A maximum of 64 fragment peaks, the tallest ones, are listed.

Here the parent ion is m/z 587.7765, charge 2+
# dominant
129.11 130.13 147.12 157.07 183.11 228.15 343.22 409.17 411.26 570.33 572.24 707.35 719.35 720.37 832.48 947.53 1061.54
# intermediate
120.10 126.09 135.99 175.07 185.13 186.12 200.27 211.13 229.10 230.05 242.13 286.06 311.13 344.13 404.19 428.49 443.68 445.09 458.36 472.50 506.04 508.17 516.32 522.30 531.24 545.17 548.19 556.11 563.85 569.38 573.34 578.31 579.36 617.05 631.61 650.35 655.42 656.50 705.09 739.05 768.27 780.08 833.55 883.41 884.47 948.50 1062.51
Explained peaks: 147.12 y1, 409.17 y3, 572.24 y4, 719.35 y5, 832.48 y6, 947.53 y7, 1061.54 y8, 531.24 y8^2+, 228.15 b2, 343.22 b3, 129.11 y1-18, 211.13 b2-17, 200.27 a2, 120.10 imm. F, 135.99 imm. Y, 720.37 y5 isotope, 833.55 y6 isotope, 948.50 y7 isotope, 1062.51 y8 isotope
Rank 1: LNDLFYM[+15.9949]DK
Match confidence: secure, 99%
Other possibilities: none close
Chemical formula: C53H79N11O17S
Precursor error: +0.7 ppm
Share of listed intensity explained: 46%
Backbone bonds with an ion: 7 of 8
Observed mass: 1173.538 Da
Residues whose order the peaks leave open: M7-D8

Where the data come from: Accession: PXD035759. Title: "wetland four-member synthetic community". Conditions of this sample: organism: Ruminiclostridium cellulolyticum + Desulfovibrio vulgaris + Methanospirillum hungatei + Methanosaeta concilii; strain: H10 + Hildenborough + JF-1 + GP6; material: cells (quad-culture cell pellet); medium: modified VM medium with 10 g/L cellulose. The peptides come from proteins digested with trypsin. Spectra were acquired by HCD fragmentation; the instrument was LTQ Orbitrap Elite. The fragment scans are low resolution (about ±0.5 m/z).